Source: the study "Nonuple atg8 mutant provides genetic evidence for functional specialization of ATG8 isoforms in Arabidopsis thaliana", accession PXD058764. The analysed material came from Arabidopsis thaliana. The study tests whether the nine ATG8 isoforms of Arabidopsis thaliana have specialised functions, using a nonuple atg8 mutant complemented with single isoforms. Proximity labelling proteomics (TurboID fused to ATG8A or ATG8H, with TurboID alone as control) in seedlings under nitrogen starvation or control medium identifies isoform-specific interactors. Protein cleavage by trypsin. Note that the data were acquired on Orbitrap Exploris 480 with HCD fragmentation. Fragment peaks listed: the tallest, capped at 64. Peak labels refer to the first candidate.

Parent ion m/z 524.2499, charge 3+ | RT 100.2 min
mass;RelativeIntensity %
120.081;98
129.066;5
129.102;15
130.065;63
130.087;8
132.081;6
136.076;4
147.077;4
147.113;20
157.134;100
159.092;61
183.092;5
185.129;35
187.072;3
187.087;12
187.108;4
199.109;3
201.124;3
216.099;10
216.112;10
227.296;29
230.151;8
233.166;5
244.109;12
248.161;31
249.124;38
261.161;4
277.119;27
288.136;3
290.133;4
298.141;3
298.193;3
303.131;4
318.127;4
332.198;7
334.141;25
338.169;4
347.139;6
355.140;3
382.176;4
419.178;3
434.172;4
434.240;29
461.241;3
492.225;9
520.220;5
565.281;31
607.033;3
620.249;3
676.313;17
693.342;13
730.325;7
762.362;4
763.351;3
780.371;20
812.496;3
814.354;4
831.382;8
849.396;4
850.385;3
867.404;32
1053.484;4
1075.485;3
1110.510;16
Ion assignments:
mz,ion
120.081,imm F
129.102,y1-18
130.087,y1-17
147.113,y1
157.134,a2
159.092,imm W
185.129,b2
187.072,int(EG)
216.099,int(SQ)
216.112,int(GW-28)
230.151,y2-18
233.166,int(LF-28)
244.109,int(GW)
248.161,y2
249.124,int(FE-28)
261.161,int(LF)
277.119,int(FE)
288.136,int(WT)
290.133,int(MW-28)
303.131,int(SSQ)
318.127,int(MW)
332.198,b3
334.141,int(FEG)
338.169,y5-18^2
347.139,int(SQM)
382.176,y6-17^2
419.178,int(MWT)
434.172,int(SSQM)
434.240,y3
461.241,b4
520.220,int(FEGW)
565.281,y4
676.313,y5-17
693.342,y5
762.362,y6-18
763.351,y6-17
780.371,y6
849.396,y7-18
850.385,y7-17
867.404,y7
1053.484,y8
1110.510,y9
Call: ALFEGWSSQMWTK (99%)
Modified residues: none | Precursor mass error: -0.5 ppm | Cleavages seen: 11 of 12 | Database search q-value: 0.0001 | Measured neutral mass: 1569.728 Da